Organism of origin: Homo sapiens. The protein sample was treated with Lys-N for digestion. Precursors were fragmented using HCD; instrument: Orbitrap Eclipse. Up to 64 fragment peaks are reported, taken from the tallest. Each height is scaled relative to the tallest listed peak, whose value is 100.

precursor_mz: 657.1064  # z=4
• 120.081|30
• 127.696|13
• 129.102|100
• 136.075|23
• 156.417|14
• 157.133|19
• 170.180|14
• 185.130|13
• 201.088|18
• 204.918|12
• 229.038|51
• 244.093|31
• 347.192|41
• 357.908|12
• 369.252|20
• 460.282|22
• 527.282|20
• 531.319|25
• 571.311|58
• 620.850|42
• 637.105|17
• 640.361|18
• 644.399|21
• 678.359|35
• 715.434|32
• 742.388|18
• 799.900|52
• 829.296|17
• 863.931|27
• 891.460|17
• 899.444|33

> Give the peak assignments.
347.192 y3 +KEA, 460.282 y4 +I, 531.319 y5 +A, 644.399 y6 +L, 715.434 y7 +A, 571.311 b10 2+, 620.850 b11 2+ +V, 678.359 b12 2+ +D, 742.388 b13 2+ +Q, 799.900 b14 2+ +D, 863.931 b15 2+ +Q, 899.444 b16 2+ +A, 201.088 y2-H2O, 157.133 int. AL-CO, 185.130 int. AL, 244.093 int. DQ

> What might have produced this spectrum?
* KRIIITGDEDVDQDQALALAIKEA | 99%

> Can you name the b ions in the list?
b10, b11, b12, b13, b14, b15 and b16.

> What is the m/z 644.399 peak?
The signal at m/z 644.399 corresponds to y6, namely the last 6 residues (LAIKEA), charge 1+.

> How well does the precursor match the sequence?
The deviation from the calculated m/z of 657.1078 is -2.1 ppm.

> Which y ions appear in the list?
y3, y4, y5, y6 and y7.